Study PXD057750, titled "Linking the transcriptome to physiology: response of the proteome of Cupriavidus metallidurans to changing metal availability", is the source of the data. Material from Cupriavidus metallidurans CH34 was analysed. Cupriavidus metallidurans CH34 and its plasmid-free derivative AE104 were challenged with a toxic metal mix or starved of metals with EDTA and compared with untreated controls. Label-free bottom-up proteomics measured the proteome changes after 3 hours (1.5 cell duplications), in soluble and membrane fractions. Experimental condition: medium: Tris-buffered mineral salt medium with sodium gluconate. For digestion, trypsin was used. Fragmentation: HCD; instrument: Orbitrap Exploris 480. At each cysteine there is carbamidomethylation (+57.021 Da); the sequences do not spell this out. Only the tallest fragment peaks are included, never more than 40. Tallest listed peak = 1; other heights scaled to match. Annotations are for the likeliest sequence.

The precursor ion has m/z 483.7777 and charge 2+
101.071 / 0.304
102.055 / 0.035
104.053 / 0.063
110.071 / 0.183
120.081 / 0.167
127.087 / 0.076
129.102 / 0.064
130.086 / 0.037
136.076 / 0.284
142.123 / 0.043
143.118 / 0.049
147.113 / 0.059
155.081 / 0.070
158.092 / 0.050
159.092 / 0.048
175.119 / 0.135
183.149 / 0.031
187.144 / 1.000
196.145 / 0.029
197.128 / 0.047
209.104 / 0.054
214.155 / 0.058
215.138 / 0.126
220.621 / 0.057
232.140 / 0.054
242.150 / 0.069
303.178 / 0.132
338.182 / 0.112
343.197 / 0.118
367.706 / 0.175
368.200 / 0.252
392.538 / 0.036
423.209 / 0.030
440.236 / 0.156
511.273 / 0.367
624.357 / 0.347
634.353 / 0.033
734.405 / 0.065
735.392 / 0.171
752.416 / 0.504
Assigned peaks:
175.119  y1
232.140  y2
303.178  y3
440.236  y4
220.621  y4++
511.273  y5
624.357  y6
752.416  y7
215.138  b2
343.197  b3
158.092  y1-NH3
423.209  y4-NH3
735.392  y7-NH3
368.200  y7-NH3++
197.128  b2-H2O
187.144  a2
209.104  internal AH
214.155  internal IQ-CO
242.150  internal IQ
101.071  imm Q
110.071  imm H
Suggested sequence: TIQLAHAGR
Match confidence: 99%
Could also be: none in contention
Formula: C41H71N15O12
Mass error: +0.2 ppm
Share of listed intensity explained: 74%
Bonds covered: 7 of 8
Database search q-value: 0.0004
Protein match: NADH-depentdent flavin oxidoreductase (Rmet_4859, Q1LDQ5)
Position in protein: 98-106
Protein's organism: Cupriavidus metallidurans
Cleavage: one end was not made by the enzyme